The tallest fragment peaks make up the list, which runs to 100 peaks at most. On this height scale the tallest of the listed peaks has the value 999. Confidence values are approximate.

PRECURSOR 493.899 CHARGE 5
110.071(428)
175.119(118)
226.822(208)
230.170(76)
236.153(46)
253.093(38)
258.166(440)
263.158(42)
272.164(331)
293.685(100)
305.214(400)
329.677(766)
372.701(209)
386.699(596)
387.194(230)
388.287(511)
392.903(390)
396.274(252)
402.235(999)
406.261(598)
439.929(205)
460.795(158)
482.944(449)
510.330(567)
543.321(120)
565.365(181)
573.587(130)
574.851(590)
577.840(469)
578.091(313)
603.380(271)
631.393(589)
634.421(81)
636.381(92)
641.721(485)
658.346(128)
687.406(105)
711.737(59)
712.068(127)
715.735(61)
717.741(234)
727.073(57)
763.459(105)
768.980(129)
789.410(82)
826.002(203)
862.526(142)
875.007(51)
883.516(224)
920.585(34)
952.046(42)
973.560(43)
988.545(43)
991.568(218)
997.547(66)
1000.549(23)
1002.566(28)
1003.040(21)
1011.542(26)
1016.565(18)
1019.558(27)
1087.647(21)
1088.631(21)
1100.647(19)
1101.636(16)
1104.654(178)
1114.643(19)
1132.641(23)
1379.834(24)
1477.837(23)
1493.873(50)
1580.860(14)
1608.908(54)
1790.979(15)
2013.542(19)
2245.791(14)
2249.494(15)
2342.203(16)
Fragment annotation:
* 175.12 = y1
* 396.27 = y4^2
* 920.59 = y5
* 460.80 = y5^2
* 510.33 = y6^2
* 574.85 = y7^2
* 631.39 = y8^2
* 565.37 = y9^3
* 603.38 = y10^3
* 641.72 = y11^3
* 687.41 = y12^3
* 406.26 = b1
* 543.32 = b2
* 272.16 = b2^2
* 658.35 = b3
* 329.68 = b3^2
* 386.70 = b4^2
* 402.24 = b5^3
* 439.93 = b6^3
* 482.94 = b7^3
* 263.16 = b2-H2O^2
* 253.09 = int(HD)
* 110.07 = immonium H
* 305.21 = cleaved tag
Best match: [+304.2071]-THDNK[+304.2071]LQ[+0.9840]VEAIK[+304.2071]R, high, 95%
Formula: C90[13C]21H188N24[15N]6O31
Calculated mass: 2464.4583 Da
Matched intensity: 59%
Cleavages seen: 10 of 12
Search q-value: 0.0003
Residues the ladder does not order: A10-K12

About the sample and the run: The protein sample was treated with trypsin for digestion. These spectra were measured on Orbitrap Fusion Lumos.